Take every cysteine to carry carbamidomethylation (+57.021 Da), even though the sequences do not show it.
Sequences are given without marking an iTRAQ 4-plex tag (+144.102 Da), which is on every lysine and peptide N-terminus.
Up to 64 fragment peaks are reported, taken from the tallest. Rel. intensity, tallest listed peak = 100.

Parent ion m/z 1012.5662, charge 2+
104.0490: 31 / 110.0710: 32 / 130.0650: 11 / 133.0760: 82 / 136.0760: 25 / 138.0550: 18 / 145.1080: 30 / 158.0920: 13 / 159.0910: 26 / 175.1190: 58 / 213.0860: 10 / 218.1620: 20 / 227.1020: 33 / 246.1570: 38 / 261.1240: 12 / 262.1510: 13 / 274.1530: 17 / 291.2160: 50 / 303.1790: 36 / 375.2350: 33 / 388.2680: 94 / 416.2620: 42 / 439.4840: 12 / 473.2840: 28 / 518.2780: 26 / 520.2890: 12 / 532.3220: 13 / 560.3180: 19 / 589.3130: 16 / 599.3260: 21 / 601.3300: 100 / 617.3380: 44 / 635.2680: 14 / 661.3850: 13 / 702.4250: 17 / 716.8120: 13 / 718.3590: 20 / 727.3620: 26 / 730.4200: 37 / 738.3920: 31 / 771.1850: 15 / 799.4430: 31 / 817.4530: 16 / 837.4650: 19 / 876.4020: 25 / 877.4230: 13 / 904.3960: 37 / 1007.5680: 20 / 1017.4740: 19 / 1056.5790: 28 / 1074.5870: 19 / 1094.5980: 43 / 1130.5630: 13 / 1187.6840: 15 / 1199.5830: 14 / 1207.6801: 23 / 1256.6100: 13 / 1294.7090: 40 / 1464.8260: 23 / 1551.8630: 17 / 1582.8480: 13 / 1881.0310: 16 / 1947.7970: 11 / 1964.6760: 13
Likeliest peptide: TGIGSGLSLSGIVHPELSR (0.99)
Modifications: only the fixed ones
Elemental formula: C85[13C]3H150N25[15N]O28
Monoisotopic mass: 2023.1184 Da
Mass error: -0.3 ppm
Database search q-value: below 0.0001
Protein match: Very long-chain specific acyl-CoA dehydrogenase, mitochondrial (Acadvl, P50544)
Organism: Mus musculus
Precursor neutral mass: 2023.118 Da
Stretches of unproven order: P15-E16
Peak annotations:
601.33  y5
388.27  a3
175.12  y1
617.34  b6
1094.60  y10
416.26  b3
1294.71  y12
246.16  b1
730.42  b7
303.18  b2
227.10  internal PE
375.24  y3
110.07  Imm-H
799.44  b8-H2O
738.39  y6
145.11  whole tag
1056.58  b11-H2O
473.28  b4
1207.68  y11
1464.83  y14
599.33  b6-H2O
218.16  a1
1007.57  y9
560.32  b5
1074.59  b11
837.47  y7
702.43  a7
1551.86  y15
817.45  b8
1187.68  b12
262.15  y2
532.32  a5
158.09  y1-NH3

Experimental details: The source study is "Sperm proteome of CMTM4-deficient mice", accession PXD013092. Sample source (organism): Mus musculus. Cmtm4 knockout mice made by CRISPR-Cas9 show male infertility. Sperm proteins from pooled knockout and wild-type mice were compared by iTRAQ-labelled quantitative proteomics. Recorded for this sample: material: sperm; itraq mix: Cmtm4 knockout and wild type. The digest was prepared with trypsin. Measured on Q Exactive.